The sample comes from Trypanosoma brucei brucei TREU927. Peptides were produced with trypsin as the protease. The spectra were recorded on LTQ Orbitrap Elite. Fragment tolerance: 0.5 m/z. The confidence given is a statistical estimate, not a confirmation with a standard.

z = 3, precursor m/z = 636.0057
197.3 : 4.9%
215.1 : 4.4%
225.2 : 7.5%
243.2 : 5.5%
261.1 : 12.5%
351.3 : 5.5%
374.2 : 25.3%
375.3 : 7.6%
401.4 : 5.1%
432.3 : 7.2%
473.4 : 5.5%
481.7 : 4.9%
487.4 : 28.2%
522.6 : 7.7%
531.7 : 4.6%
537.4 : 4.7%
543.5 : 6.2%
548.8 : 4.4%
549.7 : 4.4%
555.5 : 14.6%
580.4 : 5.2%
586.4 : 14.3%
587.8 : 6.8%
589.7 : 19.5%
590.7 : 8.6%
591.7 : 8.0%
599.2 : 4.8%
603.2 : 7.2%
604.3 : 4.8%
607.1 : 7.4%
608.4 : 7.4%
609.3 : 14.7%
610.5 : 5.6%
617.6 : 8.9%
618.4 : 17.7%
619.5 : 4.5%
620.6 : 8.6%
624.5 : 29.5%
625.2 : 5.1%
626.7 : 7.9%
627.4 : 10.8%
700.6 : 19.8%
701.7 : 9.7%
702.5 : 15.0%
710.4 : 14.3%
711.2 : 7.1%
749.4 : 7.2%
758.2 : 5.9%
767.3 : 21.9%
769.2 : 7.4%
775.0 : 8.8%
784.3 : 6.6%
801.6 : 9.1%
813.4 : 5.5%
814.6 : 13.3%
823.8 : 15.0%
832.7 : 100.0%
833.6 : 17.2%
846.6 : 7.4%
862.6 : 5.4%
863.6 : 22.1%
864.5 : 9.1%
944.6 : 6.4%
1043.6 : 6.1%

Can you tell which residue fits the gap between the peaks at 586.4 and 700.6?
The gap is 114.2, which matches asparagine (N), residue mass 114.0.

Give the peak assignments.
261.1: y2; 374.2: y3; 487.4: y4; 586.4: y5; 700.6: y6; 863.6: y7; 589.7: y10(2+); 832.7: y14(2+); 627.4: b5; 1043.6: b9; 767.3: b13(2+); 846.6: y7-NH3; 775.0: y13-H2O(2+); 225.2: b2-H2O; 609.3: b5-H2O; 814.6: b14-H2O(2+); 215.1: a2; 710.4: b12(2+) or b6-H2O; 375.3: y3 M+1; 610.5: b5-H2O M+1; 701.7: y6 M+1; 864.5: y7 M+1

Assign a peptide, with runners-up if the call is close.
EIPTWTTDVYNVLLNK
Estimated probability: 99%

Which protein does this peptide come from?
Kinetoplast polyadenylation/uridylation factor 1 (10C8.390, Q587F7), residues 565 to 580.

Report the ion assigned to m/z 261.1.
m/z 261.1: y2, the last 2 residues (NK), charge 1+.

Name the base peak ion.
m/z 832.7: y14(2+), the last 14 residues (PTWTTDVYNVLLNK), charge 2+.

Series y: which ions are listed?
y2, y3, y4, y5, y6, y7, y10 and y14.